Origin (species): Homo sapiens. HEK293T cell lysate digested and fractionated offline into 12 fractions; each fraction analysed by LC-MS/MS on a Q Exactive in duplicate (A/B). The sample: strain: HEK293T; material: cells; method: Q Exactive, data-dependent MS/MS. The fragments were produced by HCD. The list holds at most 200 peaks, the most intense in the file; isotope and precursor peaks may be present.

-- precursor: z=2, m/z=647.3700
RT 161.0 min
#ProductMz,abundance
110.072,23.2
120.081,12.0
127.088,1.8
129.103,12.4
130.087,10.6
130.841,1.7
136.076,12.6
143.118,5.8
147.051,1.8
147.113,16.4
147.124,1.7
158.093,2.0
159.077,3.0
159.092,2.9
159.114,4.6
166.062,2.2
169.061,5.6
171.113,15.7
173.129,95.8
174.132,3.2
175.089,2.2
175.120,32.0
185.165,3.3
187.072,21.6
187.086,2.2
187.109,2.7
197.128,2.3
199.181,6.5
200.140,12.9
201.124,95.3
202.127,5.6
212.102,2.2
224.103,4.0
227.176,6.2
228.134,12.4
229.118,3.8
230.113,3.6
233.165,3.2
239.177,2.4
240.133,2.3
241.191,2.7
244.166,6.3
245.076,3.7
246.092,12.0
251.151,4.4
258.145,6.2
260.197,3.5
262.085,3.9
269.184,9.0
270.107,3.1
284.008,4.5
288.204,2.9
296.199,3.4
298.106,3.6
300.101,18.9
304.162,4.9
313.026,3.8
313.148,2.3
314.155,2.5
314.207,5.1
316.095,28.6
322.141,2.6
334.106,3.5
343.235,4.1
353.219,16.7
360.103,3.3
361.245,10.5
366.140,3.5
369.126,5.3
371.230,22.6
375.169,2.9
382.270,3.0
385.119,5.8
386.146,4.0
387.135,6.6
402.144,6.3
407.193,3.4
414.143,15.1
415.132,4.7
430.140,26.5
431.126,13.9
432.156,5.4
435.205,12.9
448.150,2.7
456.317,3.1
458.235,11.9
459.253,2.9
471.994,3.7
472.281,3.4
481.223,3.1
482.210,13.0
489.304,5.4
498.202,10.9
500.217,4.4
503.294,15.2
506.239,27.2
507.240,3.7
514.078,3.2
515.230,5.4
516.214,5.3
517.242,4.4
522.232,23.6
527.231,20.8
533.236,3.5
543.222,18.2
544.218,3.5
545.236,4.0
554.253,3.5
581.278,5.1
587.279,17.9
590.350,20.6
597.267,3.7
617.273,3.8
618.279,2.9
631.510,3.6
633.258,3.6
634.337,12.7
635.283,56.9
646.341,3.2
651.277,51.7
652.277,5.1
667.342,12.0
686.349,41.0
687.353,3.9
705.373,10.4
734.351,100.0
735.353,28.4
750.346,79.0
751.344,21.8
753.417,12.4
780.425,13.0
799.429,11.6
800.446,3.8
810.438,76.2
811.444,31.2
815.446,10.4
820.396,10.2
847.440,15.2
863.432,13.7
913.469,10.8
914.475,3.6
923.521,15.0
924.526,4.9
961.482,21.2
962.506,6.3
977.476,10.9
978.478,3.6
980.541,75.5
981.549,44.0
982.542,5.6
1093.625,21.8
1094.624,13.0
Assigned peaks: 147.11 = y1 +K | 260.20 = y2 +L | 361.25 = y3 +T | 489.30 = y4 +Q | 590.35 = y5 +T | 753.42 = y6 +Y | 810.44 = y7 +G | 923.52 = y8 +L | 980.54 = y9 +G | 1093.63 = y10 +I | 201.12 = b2 +SL | 314.21 = b3 +I | 371.23 = b4 +G | 129.10 = y1-H2O | 130.09 = y1-NH3 | 343.24 = y3-H2O | 472.28 = y4-NH3 | 296.20 = b3-H2O | 353.22 = b4-H2O | 173.13 = a2 | 228.13 = internal-GLG | 322.14 = internal-GYT | 136.08 = imm. Y | 174.13 = a2 M+1 | 202.13 = b2 M+1 | 811.44 = y7 M+1 | 924.53 = y8 M+1 | 981.55 = y9 M+1 | 1094.62 = y10 M+1
Best candidate: SLIGLGYTQTLK (0.90)
Molecular formula: C59H100N14O18; Bonds covered: 10 of 11; Protein match: Non-selective voltage-gated ion channel VDAC1 (VDAC1, P21796); Residues: 241-252; Measured neutral mass: 1292.725 Da; Residues whose order the peaks leave open: S1-L2